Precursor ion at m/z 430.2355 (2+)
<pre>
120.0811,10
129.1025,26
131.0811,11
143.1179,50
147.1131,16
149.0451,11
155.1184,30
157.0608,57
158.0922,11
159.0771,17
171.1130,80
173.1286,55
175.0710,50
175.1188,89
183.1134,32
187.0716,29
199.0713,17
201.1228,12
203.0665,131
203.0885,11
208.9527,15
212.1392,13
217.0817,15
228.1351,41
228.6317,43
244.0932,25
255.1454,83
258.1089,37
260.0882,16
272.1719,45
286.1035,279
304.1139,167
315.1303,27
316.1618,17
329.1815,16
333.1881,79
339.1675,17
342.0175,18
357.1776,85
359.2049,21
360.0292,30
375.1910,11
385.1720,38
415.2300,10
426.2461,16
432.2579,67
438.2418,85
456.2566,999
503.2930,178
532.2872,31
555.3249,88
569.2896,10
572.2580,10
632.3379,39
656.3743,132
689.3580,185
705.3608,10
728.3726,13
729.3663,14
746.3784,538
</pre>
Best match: LGGQ(deam)AVGTR [99%]
Precursor mass error: +0.6 ppm
Source protein: Laminin subunit alpha-5 (LAMA5, O15230)
Protein positions: 2250-2258
Precursor neutral mass: 858.456 Da
Assignments: 143.1179 is a2+, 158.0922 is y1-NH3+, 171.1130 is b2+, 175.1188 is y1+, 228.1351 is b3+, 244.0932 is int GGQ(deam), 258.1089 is int GQ(deam)A, 315.1303 is int GGQ(deam)A, 316.1618 is y3-NH3+, 329.1815 is a4+, 333.1881 is y3+, 339.1675 is b4-H2O+, 357.1776 is b4+, 415.2300 is y4-NH3+, 432.2579 is y4+, 503.2930 is y5+, 632.3379 is y6+, 689.3580 is y7+, 728.3726 is y8-H2O+, 746.3784 is y8+

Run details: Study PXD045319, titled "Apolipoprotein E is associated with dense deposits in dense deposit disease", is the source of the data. The sample was taken from Homo sapiens. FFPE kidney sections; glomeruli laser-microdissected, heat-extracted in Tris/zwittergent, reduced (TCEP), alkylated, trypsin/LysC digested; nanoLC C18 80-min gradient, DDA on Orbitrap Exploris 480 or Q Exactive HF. The sample: material: laser-microdissected glomeruli (FFPE kidney biopsy). The peptides result from digestion with trypsin.